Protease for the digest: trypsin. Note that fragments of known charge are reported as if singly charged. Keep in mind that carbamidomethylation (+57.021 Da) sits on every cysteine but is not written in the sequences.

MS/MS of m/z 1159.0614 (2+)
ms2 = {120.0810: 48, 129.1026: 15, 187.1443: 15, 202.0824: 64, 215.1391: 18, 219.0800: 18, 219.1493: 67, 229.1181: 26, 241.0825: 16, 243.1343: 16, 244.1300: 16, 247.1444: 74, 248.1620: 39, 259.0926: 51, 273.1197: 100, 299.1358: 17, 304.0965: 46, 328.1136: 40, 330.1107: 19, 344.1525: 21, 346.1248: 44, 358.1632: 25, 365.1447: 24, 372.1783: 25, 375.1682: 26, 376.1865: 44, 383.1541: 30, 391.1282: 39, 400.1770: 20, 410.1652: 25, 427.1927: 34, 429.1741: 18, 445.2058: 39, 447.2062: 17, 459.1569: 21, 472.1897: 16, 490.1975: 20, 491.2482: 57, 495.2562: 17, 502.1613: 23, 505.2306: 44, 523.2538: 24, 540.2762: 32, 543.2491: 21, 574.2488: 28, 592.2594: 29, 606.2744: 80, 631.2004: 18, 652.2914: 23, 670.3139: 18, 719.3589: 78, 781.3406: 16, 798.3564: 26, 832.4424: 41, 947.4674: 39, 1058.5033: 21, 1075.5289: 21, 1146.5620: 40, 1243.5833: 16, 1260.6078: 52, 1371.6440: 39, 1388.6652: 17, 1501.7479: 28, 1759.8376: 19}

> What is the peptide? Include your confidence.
{"SNAATLEELQNAQDILDNETK": 0.99}

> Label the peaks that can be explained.
248.1620 is y2, 491.2482 is y4, 606.2744 is y5, 719.3589 is y6, 832.4424 is y7, 947.4674 is y8, 1075.5289 is y9, 1146.5620 is y10, 1260.6078 is y11, 1388.6652 is y12, 1501.7479 is y13, 1759.8376 is y15, 202.0824 is b2, 273.1197 is b3, 344.1525 is b4, 445.2058 is b5, 129.1026 is y1-H2O, 1243.5833 is y11-NH3, 1371.6440 is y12-NH3, 427.1927 is b5-H2O, 540.2762 is b6-H2O, 798.3564 is b8-H2O, 187.1443 is int(TL-CO), 215.1391 is int(TL), 229.1181 is int(DI), 241.0825 is int(EE-H2O), 243.1343 is int(LE), 244.1300 is int(AAT), 259.0926 is int(EE), 372.1783 is int(LEE), 429.1741 is int(NAQD)

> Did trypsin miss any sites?
No.